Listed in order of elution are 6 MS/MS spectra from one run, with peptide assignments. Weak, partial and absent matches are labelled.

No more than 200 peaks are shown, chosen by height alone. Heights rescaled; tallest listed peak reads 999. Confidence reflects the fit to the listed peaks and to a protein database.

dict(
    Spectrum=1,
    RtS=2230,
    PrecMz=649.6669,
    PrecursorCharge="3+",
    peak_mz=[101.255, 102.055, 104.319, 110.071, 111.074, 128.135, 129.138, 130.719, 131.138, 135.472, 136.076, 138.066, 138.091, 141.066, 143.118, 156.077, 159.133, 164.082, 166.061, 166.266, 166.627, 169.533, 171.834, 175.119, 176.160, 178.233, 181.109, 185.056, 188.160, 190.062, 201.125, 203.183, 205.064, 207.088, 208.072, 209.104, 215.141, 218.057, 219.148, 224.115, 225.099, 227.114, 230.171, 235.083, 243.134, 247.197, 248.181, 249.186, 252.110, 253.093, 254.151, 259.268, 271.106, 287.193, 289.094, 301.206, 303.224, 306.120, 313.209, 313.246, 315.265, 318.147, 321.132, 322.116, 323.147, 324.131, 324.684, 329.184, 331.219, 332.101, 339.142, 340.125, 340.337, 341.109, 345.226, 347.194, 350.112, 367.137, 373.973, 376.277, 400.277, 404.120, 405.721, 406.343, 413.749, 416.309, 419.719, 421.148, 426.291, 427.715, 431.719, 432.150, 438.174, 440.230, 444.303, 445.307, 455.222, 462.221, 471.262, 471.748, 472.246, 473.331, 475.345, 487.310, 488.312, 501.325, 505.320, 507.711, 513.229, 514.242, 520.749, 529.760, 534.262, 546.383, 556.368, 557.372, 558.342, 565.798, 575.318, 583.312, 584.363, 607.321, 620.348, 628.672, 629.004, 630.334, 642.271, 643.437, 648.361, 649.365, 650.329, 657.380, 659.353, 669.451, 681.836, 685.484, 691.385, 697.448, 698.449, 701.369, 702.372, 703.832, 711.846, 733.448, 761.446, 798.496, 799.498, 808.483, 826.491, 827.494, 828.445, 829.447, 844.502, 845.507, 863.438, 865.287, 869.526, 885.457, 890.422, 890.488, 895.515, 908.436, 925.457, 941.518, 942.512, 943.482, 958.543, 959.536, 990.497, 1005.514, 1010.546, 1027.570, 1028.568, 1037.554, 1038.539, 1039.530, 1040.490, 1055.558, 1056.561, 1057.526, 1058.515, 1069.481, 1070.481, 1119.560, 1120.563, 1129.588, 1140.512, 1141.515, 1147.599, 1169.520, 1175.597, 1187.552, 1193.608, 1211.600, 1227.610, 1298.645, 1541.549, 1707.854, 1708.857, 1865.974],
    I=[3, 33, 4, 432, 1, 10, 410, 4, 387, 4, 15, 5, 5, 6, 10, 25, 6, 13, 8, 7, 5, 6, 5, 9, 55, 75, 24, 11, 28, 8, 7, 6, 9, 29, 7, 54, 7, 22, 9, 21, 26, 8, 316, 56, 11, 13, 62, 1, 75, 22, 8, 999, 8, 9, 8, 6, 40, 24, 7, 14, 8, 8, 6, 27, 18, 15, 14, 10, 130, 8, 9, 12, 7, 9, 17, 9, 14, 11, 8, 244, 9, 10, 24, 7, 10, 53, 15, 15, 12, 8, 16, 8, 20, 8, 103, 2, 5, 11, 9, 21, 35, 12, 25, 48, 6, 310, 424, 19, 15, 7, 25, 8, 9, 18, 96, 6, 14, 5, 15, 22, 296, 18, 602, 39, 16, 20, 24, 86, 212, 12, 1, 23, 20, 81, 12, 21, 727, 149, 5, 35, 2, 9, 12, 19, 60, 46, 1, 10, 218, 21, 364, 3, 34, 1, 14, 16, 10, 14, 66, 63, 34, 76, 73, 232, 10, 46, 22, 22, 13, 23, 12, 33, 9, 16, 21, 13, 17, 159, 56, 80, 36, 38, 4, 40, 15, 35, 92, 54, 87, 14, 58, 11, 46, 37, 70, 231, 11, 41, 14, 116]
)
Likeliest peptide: (tmt)-TLGM(ox)IEN(deam)NHADEK(tmt) - 80%; alternatively (tmt)-TLGM(ox)IENN(deam)HADEK(tmt) - 20%
The peaks do not settle the modification site.
Neutral mass: 1945.979 Da
Peak annotations (top candidate): 376.277: y1, 505.320: y2, 620.348: y3, 691.385: y4, 828.445: y5, 471.748: y6 2+, 331.219: b1, 444.303: b2, 501.325: b3, 761.446: b5, 890.488: b6, 1005.514: b7, 1119.560: b8, 487.310: y2-H2O, 405.721: y5-H2O 2+, 925.457: y6-NH3, 1040.490: y7-NH3, 520.749: y7-NH3 2+, 426.291: b2-H2O, 584.363: b4-CH4SO, 697.448: b5-CH4SO, 826.491: b6-CH4SO, 941.518: b7-CH4SO, 1055.558: b8-CH4SO, 303.224: a1, 416.309: a2, 473.331: a3, 733.448: a5, 181.109: int(HA-CO), 205.064: int(GM(ox)), 209.104: int(HA), 215.141: int(IE-CO), 224.115: int(NH-CO), 243.134: int(IE), 252.110: int(NH), 318.147: int(LGM(ox)), 323.147: int(NHA), 324.131: int(HAD), 367.137: int(N(deam)NH), 438.174: int(N(deam)NHA), 102.055: Imm-E, 110.071: Imm-H, 230.171: whole tag, 128.135: reporter ion, 129.138: reporter ion, 131.138: reporter ion, 111.074: Imm-H M+1, 445.307: b2 M+1, 488.312: y2-H2O M+1, 698.449: b5-CH4SO M+1, 827.494: b6-CH4SO M+1, 829.447: y5 M+1, 1056.561: b8-CH4SO M+1, 1120.563: b8 M+1

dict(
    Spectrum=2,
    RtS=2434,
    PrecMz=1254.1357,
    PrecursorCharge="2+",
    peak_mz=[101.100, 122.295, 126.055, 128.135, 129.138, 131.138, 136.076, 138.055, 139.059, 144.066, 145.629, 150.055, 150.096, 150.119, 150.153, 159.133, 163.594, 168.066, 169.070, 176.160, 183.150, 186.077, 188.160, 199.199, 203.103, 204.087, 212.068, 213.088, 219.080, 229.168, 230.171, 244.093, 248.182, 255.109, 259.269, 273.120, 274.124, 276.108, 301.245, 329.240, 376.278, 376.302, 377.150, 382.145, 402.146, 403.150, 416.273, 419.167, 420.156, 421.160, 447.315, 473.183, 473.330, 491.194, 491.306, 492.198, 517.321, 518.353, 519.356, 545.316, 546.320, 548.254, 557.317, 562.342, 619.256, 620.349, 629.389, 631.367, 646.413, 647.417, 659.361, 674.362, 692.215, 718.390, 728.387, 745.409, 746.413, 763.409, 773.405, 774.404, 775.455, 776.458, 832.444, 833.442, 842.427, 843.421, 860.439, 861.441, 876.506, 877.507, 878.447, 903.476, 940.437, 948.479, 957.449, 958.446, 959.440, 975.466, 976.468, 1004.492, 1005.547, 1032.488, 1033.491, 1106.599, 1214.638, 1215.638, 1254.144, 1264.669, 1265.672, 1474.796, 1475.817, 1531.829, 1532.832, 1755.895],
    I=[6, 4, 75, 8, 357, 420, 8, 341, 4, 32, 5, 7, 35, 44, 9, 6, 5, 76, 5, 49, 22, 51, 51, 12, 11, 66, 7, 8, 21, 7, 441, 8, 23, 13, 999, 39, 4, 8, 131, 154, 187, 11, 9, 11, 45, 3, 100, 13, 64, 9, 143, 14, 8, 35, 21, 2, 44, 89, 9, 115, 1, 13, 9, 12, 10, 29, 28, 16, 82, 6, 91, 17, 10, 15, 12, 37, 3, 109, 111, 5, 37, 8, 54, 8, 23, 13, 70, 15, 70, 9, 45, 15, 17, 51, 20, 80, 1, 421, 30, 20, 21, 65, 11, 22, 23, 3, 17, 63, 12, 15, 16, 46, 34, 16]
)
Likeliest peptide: (tmt)-VSENNSN(deam)GPIGTTETEQAAK(tmt) as its M+1 isotope - 90%
Neutral mass: 2506.257 Da (M+1 peak)
Peak annotations: 376.278: y1, 447.315: y2, 518.353: y3, 646.413: y4, 775.455: y5, 876.506: y6, 1005.547: y7, 1106.599: y8, 1264.669: y10, 1474.796: y12, 1531.829: y13, 329.240: b1, 416.273: b2, 545.316: b3, 659.361: b4, 773.405: b5, 860.439: b6, 975.466: b7, 1032.488: b8, 629.389: y4-NH3, 842.427: b6-H2O, 957.449: b7-H2O, 958.446: b7-NH3, 301.245: a1, 517.321: a3, 631.367: a4, 745.409: a5, 832.444: a6, 1004.492: a8, 203.103: int(TT), 244.093: int(EN), 230.171: whole tag, 128.135: reporter ion, 129.138: reporter ion, 131.138: reporter ion, 519.356: y3 M+1, 546.320: b3 M+1, 647.417: y4 M+1, 746.413: a5 M+1, 774.404: b5 M+1, 776.458: y5 M+1, 833.442: a6 M+1, 861.441: b6 M+1, 877.507: y6 M+1, 976.468: b7 M+1, 1033.491: b8 M+1, 1265.672: y10 M+1, 1532.832: y13 M+1

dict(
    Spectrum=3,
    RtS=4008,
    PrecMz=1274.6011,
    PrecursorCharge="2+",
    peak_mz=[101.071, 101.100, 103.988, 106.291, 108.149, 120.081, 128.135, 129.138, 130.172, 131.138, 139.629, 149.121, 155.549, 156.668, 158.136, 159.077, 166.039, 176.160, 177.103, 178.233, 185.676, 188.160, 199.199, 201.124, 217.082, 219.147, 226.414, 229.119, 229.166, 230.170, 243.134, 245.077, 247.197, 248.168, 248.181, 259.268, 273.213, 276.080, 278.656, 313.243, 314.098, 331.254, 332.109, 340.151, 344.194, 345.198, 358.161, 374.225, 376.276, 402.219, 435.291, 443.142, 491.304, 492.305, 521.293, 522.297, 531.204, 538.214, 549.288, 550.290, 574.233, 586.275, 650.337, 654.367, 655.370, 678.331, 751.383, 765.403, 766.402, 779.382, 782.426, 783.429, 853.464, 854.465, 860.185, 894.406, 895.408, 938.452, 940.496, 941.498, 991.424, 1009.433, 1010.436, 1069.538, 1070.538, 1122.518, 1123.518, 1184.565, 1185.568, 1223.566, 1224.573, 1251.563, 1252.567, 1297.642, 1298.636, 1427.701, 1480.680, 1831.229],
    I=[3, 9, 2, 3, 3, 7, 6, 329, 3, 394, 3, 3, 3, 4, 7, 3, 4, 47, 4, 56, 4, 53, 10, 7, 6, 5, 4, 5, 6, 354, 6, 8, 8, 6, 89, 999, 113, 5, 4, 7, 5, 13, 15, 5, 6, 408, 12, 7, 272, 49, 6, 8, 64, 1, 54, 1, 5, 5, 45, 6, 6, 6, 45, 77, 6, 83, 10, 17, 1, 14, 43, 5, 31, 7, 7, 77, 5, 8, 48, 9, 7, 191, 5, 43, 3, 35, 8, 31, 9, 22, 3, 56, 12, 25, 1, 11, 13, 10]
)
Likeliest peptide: (tmt)-N(deam)GFETDDLEIDESAQYDK(tmt) - 99%
Error: -1.2 ppm
Neutral mass: 2547.188 Da
Peak annotations: 376.276: y1, 491.304: y2, 654.367: y3, 782.426: y4, 853.464: y5, 940.496: y6, 1069.538: y7, 1184.565: y8, 1297.642: y9, 345.198: b1, 402.219: b2, 549.288: b3, 678.331: b4, 779.382: b5, 894.406: b6, 1009.433: b7, 1122.518: b8, 1251.563: b9, 765.403: y4-NH3, 991.424: b7-H2O, 374.225: a2, 521.293: a3, 650.337: a4, 751.383: a5, 1223.566: a9, 159.077: int(SA), 201.124: int(DL-CO), 217.082: int(TD), 229.119: int(DL), 243.134: int(LE), 245.077: int(DE), 314.098: int(TDD-H2O), 332.109: int(TDD), 340.151: int(DLE-H2O), 358.161: int(DLE), 101.071: Imm-Q, 120.081: Imm-F, 230.170: whole tag, 128.135: reporter ion, 129.138: reporter ion, 131.138: reporter ion, 492.305: y2 M+1, 522.297: a3 M+1, 550.290: b3 M+1, 655.370: y3 M+1, 766.402: y4-NH3 M+1, 783.429: y4 M+1, 854.465: y5 M+1, 895.408: b6 M+1, 941.498: y6 M+1, 1010.436: b7 M+1, 1070.538: y7 M+1, 1123.518: b8 M+1, 1185.568: y8 M+1, 1224.573: a9 M+1, 1252.567: b9 M+1, 1298.636: y9 M+1

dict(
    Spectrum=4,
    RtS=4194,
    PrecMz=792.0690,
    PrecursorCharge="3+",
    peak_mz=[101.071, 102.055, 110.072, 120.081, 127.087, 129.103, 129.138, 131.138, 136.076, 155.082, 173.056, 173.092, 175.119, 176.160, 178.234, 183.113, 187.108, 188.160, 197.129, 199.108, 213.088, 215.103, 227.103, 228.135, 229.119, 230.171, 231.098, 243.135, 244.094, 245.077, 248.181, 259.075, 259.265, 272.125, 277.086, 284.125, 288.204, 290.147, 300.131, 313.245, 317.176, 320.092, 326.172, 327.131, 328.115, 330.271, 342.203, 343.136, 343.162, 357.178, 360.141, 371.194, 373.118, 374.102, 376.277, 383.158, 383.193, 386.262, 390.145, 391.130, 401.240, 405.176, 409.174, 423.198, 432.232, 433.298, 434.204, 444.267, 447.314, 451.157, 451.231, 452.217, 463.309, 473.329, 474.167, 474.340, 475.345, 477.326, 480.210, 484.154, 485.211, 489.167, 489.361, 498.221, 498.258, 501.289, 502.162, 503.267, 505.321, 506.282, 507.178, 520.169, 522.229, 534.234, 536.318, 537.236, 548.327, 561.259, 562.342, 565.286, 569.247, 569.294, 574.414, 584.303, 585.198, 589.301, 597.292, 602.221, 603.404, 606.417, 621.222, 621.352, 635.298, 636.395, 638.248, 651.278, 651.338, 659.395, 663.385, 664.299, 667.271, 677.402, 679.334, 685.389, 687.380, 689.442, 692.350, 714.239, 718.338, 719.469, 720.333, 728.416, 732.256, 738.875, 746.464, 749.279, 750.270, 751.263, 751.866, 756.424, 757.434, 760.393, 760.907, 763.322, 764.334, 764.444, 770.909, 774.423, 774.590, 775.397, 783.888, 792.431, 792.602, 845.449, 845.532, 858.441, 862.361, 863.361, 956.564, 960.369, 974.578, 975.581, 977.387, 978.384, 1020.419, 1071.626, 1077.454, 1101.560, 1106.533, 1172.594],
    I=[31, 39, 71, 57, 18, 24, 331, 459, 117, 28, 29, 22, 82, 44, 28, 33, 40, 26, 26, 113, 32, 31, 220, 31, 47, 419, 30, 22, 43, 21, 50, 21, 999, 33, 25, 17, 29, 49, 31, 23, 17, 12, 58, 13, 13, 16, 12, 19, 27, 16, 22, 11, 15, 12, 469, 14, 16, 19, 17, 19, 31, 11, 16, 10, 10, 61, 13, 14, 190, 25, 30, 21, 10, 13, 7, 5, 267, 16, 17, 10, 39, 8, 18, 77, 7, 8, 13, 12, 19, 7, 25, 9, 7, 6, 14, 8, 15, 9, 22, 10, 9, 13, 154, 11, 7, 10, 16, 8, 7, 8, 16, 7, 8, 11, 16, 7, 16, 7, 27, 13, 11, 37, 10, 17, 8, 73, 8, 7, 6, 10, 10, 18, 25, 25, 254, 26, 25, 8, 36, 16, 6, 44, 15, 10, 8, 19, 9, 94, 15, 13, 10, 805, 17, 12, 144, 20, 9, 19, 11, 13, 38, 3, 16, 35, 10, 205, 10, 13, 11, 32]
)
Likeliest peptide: TEEM(ox)NQIDVQVPEVGDVVK(tmt) - 99%
Error: -3.6 ppm
Neutral mass: 2373.185 Da
Peak annotations: 376.277: y1, 475.345: y2, 574.414: y3, 689.442: y4, 746.464: y5, 845.532: y6, 974.578: y7, 1071.626: y8, 536.318: y8 2+, 231.098: b2, 360.141: b3, 507.178: b4, 621.222: b5, 749.279: b6, 862.361: b7, 977.387: b8, 956.564: y7-H2O, 213.088: b2-H2O, 489.167: b4-H2O, 732.256: b6-NH3, 960.369: b8-NH3, 272.125: int(VGD), 326.172: int(VPE), 343.162: int(DVQ), 357.178: int(QID), 371.194: int(VGDV), 373.118: int(EM(ox)N-H2O), 383.193: int(PEVG), 390.145: int(M(ox)NQ), 391.130: int(EM(ox)N), 498.221: int(PEVGD), 520.169: int(EEM(ox)N), 597.292: int(PEVGDV), 101.071: Imm-Q, 102.055: Imm-E, 230.171: whole tag, 129.138: reporter ion, 131.138: reporter ion, 975.581: y7 M+1

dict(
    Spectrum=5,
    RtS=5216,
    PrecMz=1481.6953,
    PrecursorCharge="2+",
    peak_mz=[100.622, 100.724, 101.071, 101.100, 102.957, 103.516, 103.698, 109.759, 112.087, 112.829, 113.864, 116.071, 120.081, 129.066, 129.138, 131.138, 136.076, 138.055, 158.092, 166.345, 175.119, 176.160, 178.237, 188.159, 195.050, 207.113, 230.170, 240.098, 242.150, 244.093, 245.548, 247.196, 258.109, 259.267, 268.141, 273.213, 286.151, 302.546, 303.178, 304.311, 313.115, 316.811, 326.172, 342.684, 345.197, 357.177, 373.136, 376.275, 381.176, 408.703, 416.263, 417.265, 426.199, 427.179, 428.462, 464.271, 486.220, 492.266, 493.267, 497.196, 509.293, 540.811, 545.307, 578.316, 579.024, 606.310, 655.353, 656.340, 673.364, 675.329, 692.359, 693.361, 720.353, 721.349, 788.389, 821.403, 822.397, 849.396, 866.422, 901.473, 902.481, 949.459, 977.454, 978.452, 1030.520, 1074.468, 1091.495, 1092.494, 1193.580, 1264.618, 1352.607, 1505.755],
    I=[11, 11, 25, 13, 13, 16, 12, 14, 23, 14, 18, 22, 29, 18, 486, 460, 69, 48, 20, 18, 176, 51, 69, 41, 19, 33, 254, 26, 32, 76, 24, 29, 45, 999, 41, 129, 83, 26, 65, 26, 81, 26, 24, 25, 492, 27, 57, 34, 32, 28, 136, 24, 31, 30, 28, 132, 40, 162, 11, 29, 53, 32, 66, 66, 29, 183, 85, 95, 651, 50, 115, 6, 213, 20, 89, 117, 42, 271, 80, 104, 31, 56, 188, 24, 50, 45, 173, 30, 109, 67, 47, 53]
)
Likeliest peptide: (tmt)-DFNNEQNYSDQIAYEIDQEIQR as its M+1 isotope - 99%
Neutral mass: 2961.376 Da (M+1 peak)
Peak annotations: 175.119: y1, 303.178: y2, 416.263: y3, 545.307: y4, 673.364: y5, 788.389: y6, 901.473: y7, 1030.520: y8, 1193.580: y9, 1264.618: y10, 1505.755: y12, 345.197: b1, 492.266: b2, 606.310: b3, 720.353: b4, 849.396: b5, 977.454: b6, 1091.495: b7, 158.092: y1-NH3, 286.151: y2-NH3, 655.353: y5-H2O, 656.340: y5-NH3, 1074.468: b7-NH3, 464.271: a2, 578.316: a3, 692.359: a4, 821.403: a5, 949.459: a6, 240.098: int(EQ-H2O), 242.150: int(QI), 244.093: int(NE), 258.109: int(EQ), 357.177: int(DQI), 373.136: int(DQE), 486.220: int(EIDQ), 101.071: Imm-Q, 112.087: Imm-R-NH3, 120.081: Imm-F, 136.076: Imm-Y, 230.170: whole tag, 129.138: reporter ion, 131.138: reporter ion, 417.265: y3 M+1, 493.267: b2 M+1, 693.361: a4 M+1, 902.481: y7 M+1, 978.452: b6 M+1, 1092.494: b7 M+1

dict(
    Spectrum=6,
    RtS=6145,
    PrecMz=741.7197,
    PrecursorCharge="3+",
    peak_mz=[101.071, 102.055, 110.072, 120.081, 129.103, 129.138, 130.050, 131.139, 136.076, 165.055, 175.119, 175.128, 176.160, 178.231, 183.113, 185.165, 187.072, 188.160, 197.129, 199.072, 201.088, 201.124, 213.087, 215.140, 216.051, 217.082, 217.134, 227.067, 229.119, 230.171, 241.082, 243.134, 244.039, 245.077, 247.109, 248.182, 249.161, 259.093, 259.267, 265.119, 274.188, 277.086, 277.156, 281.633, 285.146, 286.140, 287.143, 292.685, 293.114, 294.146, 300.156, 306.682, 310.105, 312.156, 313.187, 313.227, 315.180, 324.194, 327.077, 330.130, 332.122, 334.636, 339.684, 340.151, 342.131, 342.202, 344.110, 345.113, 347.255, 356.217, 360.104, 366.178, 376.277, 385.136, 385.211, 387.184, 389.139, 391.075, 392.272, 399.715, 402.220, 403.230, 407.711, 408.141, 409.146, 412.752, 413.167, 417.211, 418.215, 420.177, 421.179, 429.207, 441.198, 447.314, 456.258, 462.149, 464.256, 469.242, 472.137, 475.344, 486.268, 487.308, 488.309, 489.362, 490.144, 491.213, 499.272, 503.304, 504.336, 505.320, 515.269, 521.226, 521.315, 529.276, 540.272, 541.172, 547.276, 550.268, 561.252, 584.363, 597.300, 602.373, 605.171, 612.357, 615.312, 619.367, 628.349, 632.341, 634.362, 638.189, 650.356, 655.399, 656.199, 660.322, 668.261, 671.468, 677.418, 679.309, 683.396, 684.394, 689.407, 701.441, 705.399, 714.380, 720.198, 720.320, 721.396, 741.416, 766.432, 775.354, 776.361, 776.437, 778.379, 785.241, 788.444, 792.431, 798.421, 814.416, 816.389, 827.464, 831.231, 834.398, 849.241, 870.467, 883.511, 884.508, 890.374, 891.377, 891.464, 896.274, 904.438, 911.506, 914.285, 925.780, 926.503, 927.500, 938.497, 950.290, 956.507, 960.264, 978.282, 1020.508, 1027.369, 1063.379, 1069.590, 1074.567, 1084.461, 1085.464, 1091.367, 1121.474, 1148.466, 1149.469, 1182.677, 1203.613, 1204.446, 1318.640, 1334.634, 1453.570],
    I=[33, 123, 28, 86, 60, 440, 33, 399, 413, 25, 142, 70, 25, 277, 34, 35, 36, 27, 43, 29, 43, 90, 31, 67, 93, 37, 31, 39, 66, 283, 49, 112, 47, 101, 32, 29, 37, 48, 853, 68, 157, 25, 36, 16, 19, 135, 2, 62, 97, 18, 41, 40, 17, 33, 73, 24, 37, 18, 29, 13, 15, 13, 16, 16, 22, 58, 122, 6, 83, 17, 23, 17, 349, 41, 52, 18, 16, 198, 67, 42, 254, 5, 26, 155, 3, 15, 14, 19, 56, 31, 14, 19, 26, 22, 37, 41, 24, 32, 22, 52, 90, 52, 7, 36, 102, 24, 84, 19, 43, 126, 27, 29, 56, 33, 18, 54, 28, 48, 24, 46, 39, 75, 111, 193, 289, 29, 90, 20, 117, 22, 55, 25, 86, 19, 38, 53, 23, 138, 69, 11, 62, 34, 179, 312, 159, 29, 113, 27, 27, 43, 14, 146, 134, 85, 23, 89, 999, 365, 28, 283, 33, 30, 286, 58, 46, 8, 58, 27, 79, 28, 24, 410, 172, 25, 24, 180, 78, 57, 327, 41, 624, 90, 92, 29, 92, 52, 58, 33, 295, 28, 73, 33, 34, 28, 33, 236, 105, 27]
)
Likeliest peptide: unidentified
Neutral mass: 2222.137 Da

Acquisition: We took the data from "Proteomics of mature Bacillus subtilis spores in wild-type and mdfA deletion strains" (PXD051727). Sampled organism(s): Bacillus subtilis PY79. Experimental condition: strain: PY79; material: mature spores; extract: high pH reversed-phase peptide fraction; fraction: 1. Digestion: trypsin. The instrument in this experiment was Orbitrap Fusion.